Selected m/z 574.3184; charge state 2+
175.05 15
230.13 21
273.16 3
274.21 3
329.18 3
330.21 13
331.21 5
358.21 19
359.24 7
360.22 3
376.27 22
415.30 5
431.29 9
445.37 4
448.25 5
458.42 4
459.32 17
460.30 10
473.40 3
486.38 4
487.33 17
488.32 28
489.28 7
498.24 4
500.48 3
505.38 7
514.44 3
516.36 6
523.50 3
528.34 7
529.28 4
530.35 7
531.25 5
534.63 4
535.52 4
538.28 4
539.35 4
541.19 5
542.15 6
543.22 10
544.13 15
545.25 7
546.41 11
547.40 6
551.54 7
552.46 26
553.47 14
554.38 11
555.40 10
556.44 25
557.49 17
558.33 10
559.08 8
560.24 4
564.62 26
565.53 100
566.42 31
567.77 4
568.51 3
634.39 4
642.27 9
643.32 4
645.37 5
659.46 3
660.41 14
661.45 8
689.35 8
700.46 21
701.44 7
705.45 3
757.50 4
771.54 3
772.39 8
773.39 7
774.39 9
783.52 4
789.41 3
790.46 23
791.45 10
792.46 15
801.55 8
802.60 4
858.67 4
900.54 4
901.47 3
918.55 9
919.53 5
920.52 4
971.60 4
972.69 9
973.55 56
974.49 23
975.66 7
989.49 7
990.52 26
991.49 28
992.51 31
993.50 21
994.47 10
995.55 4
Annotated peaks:
mz,ion
175.05,y1+
448.25,y4+
689.35,y6+
790.46,y7+
358.21,b1+
459.32,b2+
700.46,b4+
801.55,b5+
973.55,b7+
273.16,y2-NH3+
329.18,y3-H2O+
772.39,y7-H2O+
783.52,b5-H2O+
431.29,a2+
330.21,y3-NH3+ or a1+
565.53,parent-H2O++
701.44,b4+ M+1
791.45,y7+ M+1
802.60,b5+ M+1
974.49,b7+ M+1
Top hit: [TMT6plex]-QTLQTGDR 0.99
Modifications: a TMT 6/10/11-plex tag on the N-terminus | Formula: C44[13C]4H83N14[15N]O17 | Precursor mass error: +2.3 ppm | Cleavages seen: 5 of 7 | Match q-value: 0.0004 | Observed mass: 1146.622 Da | Order taken from the database: L3-Q4, G6-D7

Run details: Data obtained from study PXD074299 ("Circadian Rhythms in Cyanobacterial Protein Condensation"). Organism: Synechococcus elongatus PCC 7942 = FACHB-805. Sample details: strain: PCC 7942; time: dawn; extract: soluble supernatant fraction. Enzymatic digestion was performed using trypsin. Tandem mass spectra were obtained on Orbitrap Fusion Lumos by means of CID fragmentation. Low-resolution MS/MS; allow 0.5 m/z on fragment masses.